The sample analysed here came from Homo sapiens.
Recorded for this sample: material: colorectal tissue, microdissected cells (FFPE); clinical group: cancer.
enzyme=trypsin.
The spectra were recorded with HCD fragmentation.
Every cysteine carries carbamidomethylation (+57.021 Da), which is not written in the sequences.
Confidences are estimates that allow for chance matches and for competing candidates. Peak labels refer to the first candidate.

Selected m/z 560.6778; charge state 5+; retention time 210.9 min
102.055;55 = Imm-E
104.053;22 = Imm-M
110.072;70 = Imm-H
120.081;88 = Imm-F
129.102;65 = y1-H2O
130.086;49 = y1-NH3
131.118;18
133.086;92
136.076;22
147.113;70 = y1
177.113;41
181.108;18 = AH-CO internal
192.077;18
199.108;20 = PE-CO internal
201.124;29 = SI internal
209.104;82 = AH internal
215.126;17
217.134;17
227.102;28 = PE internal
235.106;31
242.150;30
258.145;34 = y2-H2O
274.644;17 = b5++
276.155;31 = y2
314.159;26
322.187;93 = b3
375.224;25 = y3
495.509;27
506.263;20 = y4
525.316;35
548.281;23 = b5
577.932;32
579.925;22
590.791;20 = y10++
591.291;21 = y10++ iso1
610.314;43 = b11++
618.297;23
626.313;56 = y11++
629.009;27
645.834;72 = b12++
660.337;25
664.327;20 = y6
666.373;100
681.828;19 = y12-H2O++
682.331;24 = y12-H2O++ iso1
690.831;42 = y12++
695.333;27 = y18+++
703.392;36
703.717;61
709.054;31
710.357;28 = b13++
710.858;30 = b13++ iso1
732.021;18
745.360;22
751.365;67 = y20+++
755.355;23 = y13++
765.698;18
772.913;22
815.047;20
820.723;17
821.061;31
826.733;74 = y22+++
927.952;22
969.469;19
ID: IAHPEPAFREAAEEACRSIGTMVEK
Estimated probability: 0.99
Runners-up: nothing close
Mods: only the fixed ones
Calculated monoisotopic mass: 2798.3480 Da
Mass error: +1.7 ppm
Cleavages seen: 13 of 24
Taxon: Homo sapiens
Precursor neutral mass: 2798.353 Da